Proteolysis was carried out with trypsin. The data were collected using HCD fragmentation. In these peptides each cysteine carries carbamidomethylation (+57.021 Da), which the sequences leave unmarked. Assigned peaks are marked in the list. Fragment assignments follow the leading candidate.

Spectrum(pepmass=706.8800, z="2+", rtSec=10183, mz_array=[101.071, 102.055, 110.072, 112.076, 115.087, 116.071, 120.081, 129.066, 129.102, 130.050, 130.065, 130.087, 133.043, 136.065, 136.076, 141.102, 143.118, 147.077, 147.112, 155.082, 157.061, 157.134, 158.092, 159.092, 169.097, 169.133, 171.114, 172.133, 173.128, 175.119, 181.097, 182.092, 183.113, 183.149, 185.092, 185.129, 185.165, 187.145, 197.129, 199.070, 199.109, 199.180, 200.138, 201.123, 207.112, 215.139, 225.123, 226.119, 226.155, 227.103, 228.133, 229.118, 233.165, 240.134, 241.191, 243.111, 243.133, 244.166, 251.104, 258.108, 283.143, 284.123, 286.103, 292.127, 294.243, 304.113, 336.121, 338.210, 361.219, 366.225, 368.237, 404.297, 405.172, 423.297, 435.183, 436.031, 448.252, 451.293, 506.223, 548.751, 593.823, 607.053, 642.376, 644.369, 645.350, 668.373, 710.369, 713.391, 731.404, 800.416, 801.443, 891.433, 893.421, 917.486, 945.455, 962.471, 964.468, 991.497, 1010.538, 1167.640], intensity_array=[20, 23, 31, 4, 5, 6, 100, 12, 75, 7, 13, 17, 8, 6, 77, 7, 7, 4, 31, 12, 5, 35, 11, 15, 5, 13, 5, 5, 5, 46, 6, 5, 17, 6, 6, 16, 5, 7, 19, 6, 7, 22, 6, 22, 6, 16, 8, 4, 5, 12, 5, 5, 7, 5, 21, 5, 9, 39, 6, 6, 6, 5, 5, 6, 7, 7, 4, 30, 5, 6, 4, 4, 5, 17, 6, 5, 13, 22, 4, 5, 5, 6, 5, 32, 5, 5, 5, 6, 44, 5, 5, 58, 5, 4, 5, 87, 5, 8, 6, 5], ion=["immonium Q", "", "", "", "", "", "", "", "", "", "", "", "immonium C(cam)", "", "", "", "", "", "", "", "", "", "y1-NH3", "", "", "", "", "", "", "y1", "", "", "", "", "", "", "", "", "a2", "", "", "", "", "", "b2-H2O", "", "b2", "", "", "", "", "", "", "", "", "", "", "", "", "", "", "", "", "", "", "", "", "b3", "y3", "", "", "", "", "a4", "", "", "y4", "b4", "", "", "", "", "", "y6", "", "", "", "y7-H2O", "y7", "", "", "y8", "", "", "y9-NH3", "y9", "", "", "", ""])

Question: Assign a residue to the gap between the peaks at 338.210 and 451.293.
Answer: The spacing comes out at 113.083. That corresponds to leucine or isoleucine (L/I), residue mass 113.084.

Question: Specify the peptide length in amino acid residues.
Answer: It contains 13 residues.

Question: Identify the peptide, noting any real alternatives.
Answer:
- [-17.0265]-QILIACSPVSSVR - very strong, 99%

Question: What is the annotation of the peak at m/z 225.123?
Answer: Ion b2 is the peak at m/z 225.123: the first 2 residues (QI), charge 1+.

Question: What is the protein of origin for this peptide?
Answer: Deoxynucleotidyltransferase terminal-interacting protein 2 (DNTTIP2, Q5QJE6), residues 111 to 123.